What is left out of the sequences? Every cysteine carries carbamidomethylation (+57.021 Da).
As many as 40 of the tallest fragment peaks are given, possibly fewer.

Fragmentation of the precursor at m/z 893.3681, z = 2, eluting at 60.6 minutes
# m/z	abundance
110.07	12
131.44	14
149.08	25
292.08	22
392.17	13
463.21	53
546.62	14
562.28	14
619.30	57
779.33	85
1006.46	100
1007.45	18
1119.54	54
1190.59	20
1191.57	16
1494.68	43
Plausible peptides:
1. MCGSCALNLCGVACGR [0.99]
Chemical formula: C67H116N24O23S5
Precursor error: -1.8 ppm
Bonds covered: 9 of 15
From protein: Inositol monophosphatase 3 (IMP3, P54928)
Position in protein: 192-207
Precursor neutral mass: 1784.722 Da
Residues the ladder does not order: M1-C2, G3-C5, N8-L9, C14-R16
Fragment assignments:
y3: 392.17
y4: 463.21
y5: 562.28
y6: 619.30
y7: 779.33
y9: 1006.46
y10: 1119.54
y11: 1190.59
y14: 1494.68
b2: 292.08

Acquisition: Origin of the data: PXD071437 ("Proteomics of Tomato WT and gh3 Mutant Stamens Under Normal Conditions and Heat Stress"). The sample originates from Solanum lycopersicum. Sample conditions: strain: Micro-Tom; material: stamens from 10 mm floral buds. The peptides result from digestion with trypsin. Instrument for these spectra: Q Exactive.